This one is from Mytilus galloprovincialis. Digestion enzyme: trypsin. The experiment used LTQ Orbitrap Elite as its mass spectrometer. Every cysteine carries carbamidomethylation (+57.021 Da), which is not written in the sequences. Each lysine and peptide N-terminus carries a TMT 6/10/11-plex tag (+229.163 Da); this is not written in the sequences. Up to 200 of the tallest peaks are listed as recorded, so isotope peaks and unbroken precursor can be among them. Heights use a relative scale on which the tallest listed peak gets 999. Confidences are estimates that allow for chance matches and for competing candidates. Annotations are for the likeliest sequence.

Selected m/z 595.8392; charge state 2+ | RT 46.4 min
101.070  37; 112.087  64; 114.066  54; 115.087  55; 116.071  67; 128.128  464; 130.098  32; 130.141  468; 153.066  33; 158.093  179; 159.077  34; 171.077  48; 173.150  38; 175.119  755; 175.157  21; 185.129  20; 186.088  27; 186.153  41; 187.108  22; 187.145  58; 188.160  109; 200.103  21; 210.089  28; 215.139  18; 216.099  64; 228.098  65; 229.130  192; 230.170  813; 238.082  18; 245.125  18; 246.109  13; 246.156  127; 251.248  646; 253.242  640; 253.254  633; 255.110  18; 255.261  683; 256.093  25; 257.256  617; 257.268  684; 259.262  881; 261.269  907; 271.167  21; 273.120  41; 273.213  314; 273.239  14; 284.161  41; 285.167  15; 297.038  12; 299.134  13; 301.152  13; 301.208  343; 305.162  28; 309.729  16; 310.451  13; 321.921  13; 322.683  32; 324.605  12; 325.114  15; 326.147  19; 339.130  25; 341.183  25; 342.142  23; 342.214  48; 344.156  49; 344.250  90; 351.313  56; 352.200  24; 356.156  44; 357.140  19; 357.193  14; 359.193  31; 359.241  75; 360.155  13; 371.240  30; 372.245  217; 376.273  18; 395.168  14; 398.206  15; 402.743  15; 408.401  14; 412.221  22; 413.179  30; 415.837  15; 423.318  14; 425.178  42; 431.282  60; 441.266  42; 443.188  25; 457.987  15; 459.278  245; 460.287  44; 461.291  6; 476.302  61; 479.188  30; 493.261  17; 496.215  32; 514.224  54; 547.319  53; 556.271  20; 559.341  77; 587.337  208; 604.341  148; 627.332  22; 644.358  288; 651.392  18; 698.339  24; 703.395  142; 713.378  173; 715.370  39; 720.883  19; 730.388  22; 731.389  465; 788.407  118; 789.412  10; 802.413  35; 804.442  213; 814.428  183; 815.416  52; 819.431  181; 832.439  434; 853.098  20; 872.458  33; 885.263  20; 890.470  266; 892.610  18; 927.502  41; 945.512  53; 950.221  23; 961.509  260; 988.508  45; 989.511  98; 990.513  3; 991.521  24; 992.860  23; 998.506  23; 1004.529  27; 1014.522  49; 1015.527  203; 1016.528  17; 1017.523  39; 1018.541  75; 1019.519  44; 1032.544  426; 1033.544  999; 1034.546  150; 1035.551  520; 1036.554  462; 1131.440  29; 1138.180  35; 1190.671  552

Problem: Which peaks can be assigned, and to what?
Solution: 175.119 [y1], 246.156 [y2], 359.241 [y3], 460.287 [y4], 547.319 [y5], 604.341 [y6], 819.431 [y8], 890.470 [y9], 301.208 [b1], 372.245 [b2], 459.278 [b3], 587.337 [b4], 644.358 [b5], 731.389 [b6], 832.439 [b7], 945.512 [b8], 158.093 [y1-NH3], 229.130 [y2-NH3], 342.214 [y3-NH3], 715.370 [y7-NH3], 802.413 [y8-NH3], 872.458 [y9-H2O], 441.266 [b3-H2O], 627.332 [b5-NH3], 713.378 [b6-H2O], 814.428 [b7-H2O], 815.416 [b7-NH3], 927.502 [b8-H2O], 273.213 [a1], 344.250 [a2], 431.282 [a3], 559.341 [a4], 703.395 [a6], 804.442 [a7], 1190.671 [p], 228.098 [int. GST-H2O], 246.109 [int. GST], 255.110 [int. SQG-H2O], 273.120 [int. SQG], 344.156 [int. ASQG], 359.193 [int. GSTI], 360.155 [int. SQGS], 101.070 [imm Q], 112.087 [imm R-NH3], 230.170 [cleaved tag], 128.128 [tag reporter], 130.141 [tag reporter], 461.291 [y4 isotope]

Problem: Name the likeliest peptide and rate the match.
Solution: AASQGSTIAR (secure)

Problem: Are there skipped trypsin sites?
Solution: None present.

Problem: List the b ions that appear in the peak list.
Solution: b1, b2, b3, b4, b5, b6, b7 and b8.

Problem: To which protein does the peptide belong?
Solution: SEL1 protein (MGAL_10B075634, A0A8B6CM89), residues 1138 to 1147.